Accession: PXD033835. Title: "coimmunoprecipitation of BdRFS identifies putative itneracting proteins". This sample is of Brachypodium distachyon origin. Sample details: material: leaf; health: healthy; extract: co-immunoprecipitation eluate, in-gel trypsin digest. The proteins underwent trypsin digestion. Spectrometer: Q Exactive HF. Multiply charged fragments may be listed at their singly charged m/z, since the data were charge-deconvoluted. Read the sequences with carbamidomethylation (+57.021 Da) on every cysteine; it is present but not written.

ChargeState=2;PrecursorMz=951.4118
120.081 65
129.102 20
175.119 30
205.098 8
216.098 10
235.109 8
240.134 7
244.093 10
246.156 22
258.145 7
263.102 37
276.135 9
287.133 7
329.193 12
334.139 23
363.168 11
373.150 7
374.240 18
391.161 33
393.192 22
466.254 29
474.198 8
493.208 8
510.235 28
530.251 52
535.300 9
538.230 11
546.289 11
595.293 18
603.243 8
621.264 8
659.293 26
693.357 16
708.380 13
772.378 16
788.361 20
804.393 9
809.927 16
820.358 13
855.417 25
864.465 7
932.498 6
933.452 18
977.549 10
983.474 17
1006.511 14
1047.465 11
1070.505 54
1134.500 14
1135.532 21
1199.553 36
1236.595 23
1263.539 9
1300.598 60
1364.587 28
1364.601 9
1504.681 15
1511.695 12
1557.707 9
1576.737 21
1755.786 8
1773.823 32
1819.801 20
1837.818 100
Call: FDAGFTESQM[Oxidation]LEHM[Oxidation]AR (99%)
Calculated mass: 1900.8084 Da
Mass error: +0.3 ppm
Intensity explained: 63%
Residues the ladder does not order: F1-D2, Q9-M10
Fragment matches:
175.12 → y1 +R
246.16 → y2 +A
393.19 → y3 +M[Oxidation]
530.25 → y4 +H
659.29 → y5 +E
772.38 → y6 +L
1047.47 → y8 +QM[Oxidation]
1134.50 → y9 +S
1263.54 → y10 +E
1364.59 → y11 +T
820.36 → y14(2+) +AGF
263.10 → b2 +FD
334.14 → b3 +A
391.16 → b4 +G
538.23 → b5 +F
329.19 → y3-CH4SO
466.25 → y4-CH4SO
595.29 → y5-CH4SO
708.38 → y6-CH4SO
855.42 → y7-CH4SO
983.47 → y8-CH4SO
1070.51 → y9-CH4SO
1199.55 → y10-CH4SO
1300.60 → y11-CH4SO
1504.68 → y13-CH4SO
788.36 → y14-CH4SO(2+)
373.15 → b4-H2O
621.26 → b6-H2O
235.11 → a2
363.17 → a4
510.24 → a5
244.09 → int. DAG
276.14 → int. AGF
120.08 → F immonium